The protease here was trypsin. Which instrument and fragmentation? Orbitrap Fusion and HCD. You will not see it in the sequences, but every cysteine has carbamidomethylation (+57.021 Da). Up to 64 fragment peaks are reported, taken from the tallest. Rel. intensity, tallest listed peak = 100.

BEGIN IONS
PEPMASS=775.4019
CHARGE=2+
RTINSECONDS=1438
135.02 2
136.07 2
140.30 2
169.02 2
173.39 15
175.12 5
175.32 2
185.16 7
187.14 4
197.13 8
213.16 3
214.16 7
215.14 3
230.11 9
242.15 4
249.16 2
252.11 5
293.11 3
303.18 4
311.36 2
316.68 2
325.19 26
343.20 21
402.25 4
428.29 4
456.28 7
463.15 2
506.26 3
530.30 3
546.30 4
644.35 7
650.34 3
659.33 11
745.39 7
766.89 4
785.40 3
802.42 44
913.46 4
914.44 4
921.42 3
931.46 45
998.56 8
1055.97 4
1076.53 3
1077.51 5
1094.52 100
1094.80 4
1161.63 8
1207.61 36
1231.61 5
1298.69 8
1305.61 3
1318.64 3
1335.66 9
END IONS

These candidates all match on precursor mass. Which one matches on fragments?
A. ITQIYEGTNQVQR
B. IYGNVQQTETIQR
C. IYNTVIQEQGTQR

A, peptide ITQIYEGTNQVQR.

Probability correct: 0.99
Peak identities: 136.07 [imm. Y], 175.12 [y1], 187.14 [a2], 197.13 [b2-H2O], 214.16 [internal-QI-CO], 215.14 [b2], 230.11 [internal-TQ], 242.15 [internal-QI], 293.11 [internal-YE], 303.18 [y2], 325.19 [b3-H2O], 343.20 [b3], 402.25 [y3], 428.29 [a4], 456.28 [b4], 506.26 [internal-TQIY], 530.30 [y4], 644.35 [y5], 659.33 [y11-H2O²⁺], 745.39 [y6], 766.89 [precursor-NH3²⁺], 785.40 [y7-NH3], 802.42 [y7], 913.46 [y8-H2O], 914.44 [y8-NH3], 931.46 [y8], 1076.53 [y9-H2O], 1077.51 [y9-NH3], 1094.52 [y9], 1207.61 [y10], 1318.64 [y11-NH3], 1335.66 [y11]